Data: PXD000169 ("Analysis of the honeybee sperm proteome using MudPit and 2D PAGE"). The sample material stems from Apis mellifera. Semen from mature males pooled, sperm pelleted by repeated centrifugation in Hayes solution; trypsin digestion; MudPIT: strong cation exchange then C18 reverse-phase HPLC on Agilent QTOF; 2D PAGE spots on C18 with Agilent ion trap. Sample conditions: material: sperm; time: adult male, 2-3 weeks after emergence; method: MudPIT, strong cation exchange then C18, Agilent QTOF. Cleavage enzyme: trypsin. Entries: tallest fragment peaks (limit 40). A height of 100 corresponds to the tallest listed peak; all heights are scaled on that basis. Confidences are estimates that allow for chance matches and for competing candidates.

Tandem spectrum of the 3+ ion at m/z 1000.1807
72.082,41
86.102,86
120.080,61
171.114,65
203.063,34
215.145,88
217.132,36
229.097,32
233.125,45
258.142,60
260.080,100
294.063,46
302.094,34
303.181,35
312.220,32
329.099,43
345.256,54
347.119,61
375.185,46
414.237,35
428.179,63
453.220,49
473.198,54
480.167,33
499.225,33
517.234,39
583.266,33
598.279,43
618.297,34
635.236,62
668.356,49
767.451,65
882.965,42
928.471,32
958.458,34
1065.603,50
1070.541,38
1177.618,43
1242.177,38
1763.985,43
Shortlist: {"SGDSVAVMINNFGALSQLEQGIVAHDVVK": "90%"}
Modifications: none; Calculated monoisotopic mass: 2997.5230 Da; Mass error: -0.9 ppm; Backbone bonds with an ion: 8 of 28; From protein: Triokinase/FMN cyclase (413697, A0A7M7R9E1); Protein positions: 300-328; Organism: Apis mellifera; Observed mass: 2997.520 Da; Order not fixed by the main ion series: S1-D3, V5-A6, V7-F12, G13-E19, Q20-I22, A24-D26, V27-K29
Ion assignments:
72.082,41 = V immonium
86.102,86 = ?
120.080,61 = F immonium
171.114,65 = VA internal
203.063,34 = DS internal
215.145,88 = ?
217.132,36 = ?
229.097,32 = NN internal
233.125,45 = ?
258.142,60 = SVA internal
260.080,100 = b3
294.063,46 = ?
302.094,34 = ?
303.181,35 = ?
312.220,32 = ?
329.099,43 = b4-H2O
345.256,54 = y3
347.119,61 = b4
375.185,46 = ?
414.237,35 = ?
428.179,63 = b5-H2O
453.220,49 = ?
473.198,54 = ?
480.167,33 = ?
499.225,33 = b6-H2O
517.234,39 = b6
583.266,33 = ?
598.279,43 = b7-H2O
618.297,34 = ?
635.236,62 = ?
668.356,49 = y6
767.451,65 = y7
882.965,42 = ?
928.471,32 = ?
958.458,34 = ?
1065.603,50 = y10
1070.541,38 = ?
1177.618,43 = y11-NH3
1242.177,38 = ?
1763.985,43 = y17